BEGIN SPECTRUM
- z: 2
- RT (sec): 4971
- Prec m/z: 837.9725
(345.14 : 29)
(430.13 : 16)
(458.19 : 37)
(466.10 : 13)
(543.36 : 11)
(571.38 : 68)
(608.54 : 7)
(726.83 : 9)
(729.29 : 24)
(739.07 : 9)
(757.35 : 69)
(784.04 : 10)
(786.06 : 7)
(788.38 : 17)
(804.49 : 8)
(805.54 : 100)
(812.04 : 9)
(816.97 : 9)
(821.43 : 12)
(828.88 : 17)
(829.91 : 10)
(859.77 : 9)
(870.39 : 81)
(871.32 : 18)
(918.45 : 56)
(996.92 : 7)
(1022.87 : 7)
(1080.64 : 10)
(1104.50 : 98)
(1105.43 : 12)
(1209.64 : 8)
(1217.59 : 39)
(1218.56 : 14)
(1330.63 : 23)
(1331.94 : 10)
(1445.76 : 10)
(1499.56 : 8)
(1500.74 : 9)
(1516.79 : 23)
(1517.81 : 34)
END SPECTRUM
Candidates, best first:
#1 [TMT6plex]-DLLWLPIEQYR, 0.99
PTMs: a TMT 6/10/11-plex tag on the N-terminus; Formula: C77[13C]4H124N17[15N]O20; Intensity explained: 79%; Cleavages seen: 8 of 10; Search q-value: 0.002; Protein's organism: Homo sapiens; Precursor neutral mass: 1673.930 Da
Peak labels: 466.10 (y3), 805.54 (y6), 918.45 (y7), 1104.50 (y8), 1217.59 (y9), 1330.63 (y10), 345.14 (b1), 458.19 (b2), 571.38 (b3), 757.35 (b4), 870.39 (b5), 1080.64 (b7), 1209.64 (b8), 1500.74 (b10), 788.38 (y6-NH3), 430.13 (a2), 543.36 (a3), 729.29 (a4), 828.88 (parent-H2O++), 871.32 (b5 isotope), 1105.43 (y8 isotope), 1218.56 (y9 isotope)

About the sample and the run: This one is from Homo sapiens. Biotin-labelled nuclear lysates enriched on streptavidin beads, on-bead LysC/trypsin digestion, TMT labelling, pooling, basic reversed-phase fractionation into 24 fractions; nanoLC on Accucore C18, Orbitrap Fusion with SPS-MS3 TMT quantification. The sample: material: nuclear lysate; extract: streptavidin enrichment of biotin-tagged chromatin proteins. The sample was digested using trypsin. Instrument used: LTQ Orbitrap. Fragmentation used: CID. Fragments were measured at unit resolution, so match them within 0.5 m/z.